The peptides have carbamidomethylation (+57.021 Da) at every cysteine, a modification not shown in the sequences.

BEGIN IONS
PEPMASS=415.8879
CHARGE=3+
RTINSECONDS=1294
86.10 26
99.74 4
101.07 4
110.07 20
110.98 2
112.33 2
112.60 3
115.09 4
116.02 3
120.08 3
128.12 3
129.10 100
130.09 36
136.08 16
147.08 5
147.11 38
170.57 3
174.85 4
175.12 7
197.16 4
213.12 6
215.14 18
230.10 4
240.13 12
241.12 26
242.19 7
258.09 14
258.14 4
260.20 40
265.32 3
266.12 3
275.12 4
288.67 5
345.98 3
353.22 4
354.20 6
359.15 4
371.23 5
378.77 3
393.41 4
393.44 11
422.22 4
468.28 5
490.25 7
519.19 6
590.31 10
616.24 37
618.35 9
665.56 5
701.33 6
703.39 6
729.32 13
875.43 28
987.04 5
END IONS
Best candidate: KEIPCKDDLK
P(correct): 99%
Alternative assignments: -
Mods: only the fixed ones; Formula: C53H92N14O18S; Calculated monoisotopic mass: 1244.6435 Da; Intensity explained: 70%; Cleavages seen: 7 of 9; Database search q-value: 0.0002; Neutral mass: 1244.642 Da; Residues whose order the peaks leave open: K1-E2
Marked peaks: 147.11: y1, 260.20: y2, 490.25: y4, 618.35: y5, 875.43: y7, 258.14: b2, 371.23: b3, 468.28: b4, 129.10: y1-H2O, 130.09: y1-NH3, 242.19: y2-H2O, 240.13: b2-H2O, 241.12: b2-NH3, 353.22: b3-H2O, 354.20: b3-NH3, 230.10: PC-CO internal, 258.09: PC internal, 359.15: KDD internal, 519.19: CKDD internal, 616.24: PCKDD internal, 729.32: PCKDDL internal, 86.10: imm(L/I)

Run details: Species sampled: Schistosoma mansoni. Sample details: material: esophageal fragment of adult worm; time: adult, 45 days after mouse infection. The sample was digested using trypsin. Note that the instrument was Q Exactive HF.